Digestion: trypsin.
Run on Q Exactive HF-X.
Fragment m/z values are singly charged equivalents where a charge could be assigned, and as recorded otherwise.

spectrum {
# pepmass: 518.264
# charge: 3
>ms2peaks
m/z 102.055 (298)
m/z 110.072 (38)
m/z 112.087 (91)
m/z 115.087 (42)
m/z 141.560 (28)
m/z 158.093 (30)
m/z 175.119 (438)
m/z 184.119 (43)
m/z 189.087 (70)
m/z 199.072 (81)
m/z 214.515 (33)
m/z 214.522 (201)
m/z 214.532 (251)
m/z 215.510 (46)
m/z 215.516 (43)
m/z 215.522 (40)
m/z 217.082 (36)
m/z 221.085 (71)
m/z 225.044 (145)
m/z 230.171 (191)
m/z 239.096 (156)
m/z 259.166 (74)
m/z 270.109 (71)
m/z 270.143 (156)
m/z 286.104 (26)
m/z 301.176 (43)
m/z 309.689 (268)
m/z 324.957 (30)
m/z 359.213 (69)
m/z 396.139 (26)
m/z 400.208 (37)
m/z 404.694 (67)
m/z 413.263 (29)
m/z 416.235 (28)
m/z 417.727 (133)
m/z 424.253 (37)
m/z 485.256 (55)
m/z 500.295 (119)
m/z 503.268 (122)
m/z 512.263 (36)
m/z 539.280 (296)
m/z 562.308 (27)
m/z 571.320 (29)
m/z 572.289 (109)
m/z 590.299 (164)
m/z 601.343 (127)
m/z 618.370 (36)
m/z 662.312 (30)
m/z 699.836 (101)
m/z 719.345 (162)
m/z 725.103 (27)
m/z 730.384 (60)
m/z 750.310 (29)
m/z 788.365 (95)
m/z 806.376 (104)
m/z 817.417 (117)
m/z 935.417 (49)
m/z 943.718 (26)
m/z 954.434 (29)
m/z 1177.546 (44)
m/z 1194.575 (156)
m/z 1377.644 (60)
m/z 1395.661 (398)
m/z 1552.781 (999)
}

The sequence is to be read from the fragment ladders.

Precursor m/z 518.264, charge 3+, neutral mass 1551.770 Da.

y ladder from the C-terminus, baseline water + proton = 19.018:
y1 175.119: +156.101 = R
y? 618.370: +443.251 = a gap that this step does not resolve
y? 1194.575: +576.205 = a gap that this step does not resolve
Gap between the last y ion and the whole peptide (MH+): 358.20 = E with the terminal +229.16

Take a proton (1.007) as the start and read the b series from the N-terminus:
b1 359.213: +358.206 = E with the terminal +229.16
b2 416.235: +57.022 = G
b3 503.268: +87.033 = S
b4 590.299: +87.031 = S
b5 719.345: +129.046 = E
b6 806.376: +87.031 = S
b7 935.417: +129.041 = E

These singly charged ions give only part of the sequence: [TMT6plex]-EGSSESE[gap 443.251]R.

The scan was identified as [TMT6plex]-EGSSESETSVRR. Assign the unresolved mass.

443.251 Da is TSVR, whose residues add up to 443.249.
Calculated mass 1551.769 Da; observed 1551.770 Da.

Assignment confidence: confident, 99%
Peak assignments:
* 102.055 = E immonium
* 112.087 = R-NH3 immonium
* 158.093 = y1-NH3
* 175.119 = y1
* 230.171 = whole tag
* 259.166 = y4++
* 301.176 = y5-NH3++
* 309.689 = y5++
* 359.213 = b1
* 413.263 = y3-NH3
* 416.235 = b2
* 417.727 = y7++
* 485.256 = b3-H2O
* 500.295 = y4-NH3
* 503.268 = b3
* 512.263 = precursor-H2O+++
* 562.308 = a4
* 572.289 = b4-H2O
* 590.299 = b4
* 601.343 = y5-NH3
* 618.370 = y5
* 719.345 = b5
* 730.384 = y6-NH3
* 788.365 = b6-H2O
* 806.376 = b6
* 817.417 = y7-NH3
* 935.417 = b7
* 1177.546 = y11-NH3
* 1194.575 = y11
* 1552.781 = precursor